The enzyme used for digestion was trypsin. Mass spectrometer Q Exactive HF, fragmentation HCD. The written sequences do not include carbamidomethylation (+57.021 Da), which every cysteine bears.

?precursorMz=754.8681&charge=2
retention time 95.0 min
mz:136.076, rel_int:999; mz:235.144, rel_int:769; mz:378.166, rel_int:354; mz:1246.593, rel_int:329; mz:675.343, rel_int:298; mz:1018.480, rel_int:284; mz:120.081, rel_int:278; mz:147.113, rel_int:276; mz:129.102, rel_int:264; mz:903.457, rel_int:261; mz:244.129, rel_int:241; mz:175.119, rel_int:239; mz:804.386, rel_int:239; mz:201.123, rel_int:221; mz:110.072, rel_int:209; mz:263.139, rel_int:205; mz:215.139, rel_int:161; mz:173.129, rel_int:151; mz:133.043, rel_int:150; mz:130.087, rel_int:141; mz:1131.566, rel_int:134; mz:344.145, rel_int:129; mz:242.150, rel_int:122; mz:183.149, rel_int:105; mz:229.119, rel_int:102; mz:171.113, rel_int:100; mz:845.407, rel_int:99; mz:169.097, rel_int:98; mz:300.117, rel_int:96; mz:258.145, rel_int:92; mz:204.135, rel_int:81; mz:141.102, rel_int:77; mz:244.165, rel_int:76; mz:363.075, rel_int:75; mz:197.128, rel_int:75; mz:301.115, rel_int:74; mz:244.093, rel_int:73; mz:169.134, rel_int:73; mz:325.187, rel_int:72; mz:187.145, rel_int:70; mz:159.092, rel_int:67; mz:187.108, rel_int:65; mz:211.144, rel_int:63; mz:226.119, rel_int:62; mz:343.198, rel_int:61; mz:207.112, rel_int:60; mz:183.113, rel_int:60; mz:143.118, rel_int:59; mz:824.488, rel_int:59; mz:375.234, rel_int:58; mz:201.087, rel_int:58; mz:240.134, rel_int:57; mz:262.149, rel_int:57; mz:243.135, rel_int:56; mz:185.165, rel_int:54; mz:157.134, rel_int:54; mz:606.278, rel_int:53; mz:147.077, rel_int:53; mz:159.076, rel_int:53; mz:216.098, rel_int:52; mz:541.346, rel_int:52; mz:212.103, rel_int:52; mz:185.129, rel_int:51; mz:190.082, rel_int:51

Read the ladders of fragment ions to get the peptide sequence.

Precursor (2+) at m/z 754.8681: neutral mass 1507.722 Da.

From the C-terminus, the y series, with water plus one proton (19.018) as its origin:
y1 175.119: +156.101 = R
y2 262.149: +87.030 = S
y3 375.234: +113.085 = L/I
y ion 675.343: +300.109 = tentatively H + Y, or N + W, order unknown
y ion 804.386: +129.043 = E
y ion 903.457: +99.071 = V
y ion 1018.480: +115.023 = D
y ion 1131.566: +113.086 = L/I
y ion 1246.593: +115.027 = D
Whole peptide (MH+) minus the last y ion: 262.14 = tentatively V + Y, order unknown

Reading from the N-terminal end, the b series starts at a proton (1.007):
b2 263.139: +262.132 = tentatively V + Y, order unknown
b3 378.166: +115.027 = D
b5 606.278: +228.112 = tentatively D + L/I, or E + V, or M + P, order unknown

The steps fix <262.132>DLDVE<300.109>LSR, where a mass stands for residues that they leave open. Leu and Ile weigh the same, so both are written L.

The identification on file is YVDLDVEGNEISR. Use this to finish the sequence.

YV weighs 262.132, for the gap of 262.132.
GNE weighs 300.107, for the gap of 300.109.
Whole peptide: calculated 1507.715 Da, measured 1507.722.

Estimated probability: 0.99
What each peak is: {"y1+": 175.119, "y2+": 262.149, "y3+": 375.234, "y6+": 675.343, "y7+": 804.386, "y8+": 903.457, "y9+": 1018.480, "y10+": 1131.566, "y11+": 1246.593, "b2+": 263.139, "b3+": 378.166, "b5+": 606.278, "a2+": 235.144, "int IS-CO": 173.129, "int IS-H2O": 183.113, "int IS": 201.123, "int EI-CO": 215.139, "int NE-CO": 216.098, "int DL": 229.119, "int EI": 243.135, "int NE": 244.093, "int EGN": 301.115, "int DLD": 344.145, "imm Y": 136.076}